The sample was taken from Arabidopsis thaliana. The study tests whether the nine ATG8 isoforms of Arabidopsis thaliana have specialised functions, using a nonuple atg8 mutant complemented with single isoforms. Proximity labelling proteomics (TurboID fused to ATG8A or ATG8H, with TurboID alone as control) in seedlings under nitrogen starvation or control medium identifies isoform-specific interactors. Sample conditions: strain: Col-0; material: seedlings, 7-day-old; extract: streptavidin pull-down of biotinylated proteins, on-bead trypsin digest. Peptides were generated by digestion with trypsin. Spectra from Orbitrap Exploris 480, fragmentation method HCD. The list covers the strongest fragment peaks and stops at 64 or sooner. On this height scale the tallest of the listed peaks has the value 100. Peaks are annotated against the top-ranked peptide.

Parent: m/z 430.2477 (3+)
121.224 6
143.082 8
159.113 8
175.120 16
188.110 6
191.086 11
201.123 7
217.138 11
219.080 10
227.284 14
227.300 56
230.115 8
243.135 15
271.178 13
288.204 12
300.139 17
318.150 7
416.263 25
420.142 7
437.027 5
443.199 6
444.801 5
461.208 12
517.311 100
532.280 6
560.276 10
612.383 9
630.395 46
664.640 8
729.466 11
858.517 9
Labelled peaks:
175.120	y1
288.204	y2
416.263	y3
517.311	y4
630.395	y5
729.466	y6
318.150	b3
560.276	b5
271.178	y2-NH3
612.383	y5-H2O
300.139	b3-H2O
159.113	a2
532.280	a5
191.086	internal SM-CO
219.080	internal SM
230.115	internal TQ
243.135	internal LE
461.208	internal SMLE
Peptide candidates:
1) VSMLEVITQLR (near certain)
PTMs: none
Monoisotopic mass: 1287.7221 Da
Matched intensity: 69%
Bonds covered: 7 of 10
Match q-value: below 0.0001
Source protein: Inositol-tetrakisphosphate 1-kinase 1 (ITPK1, Q9SBA5)
Residues: 96-106
Protein's organism: Arabidopsis thaliana
Precursor neutral mass: 1287.721 Da
Residues the ladder does not order: V1-M3, L4-E5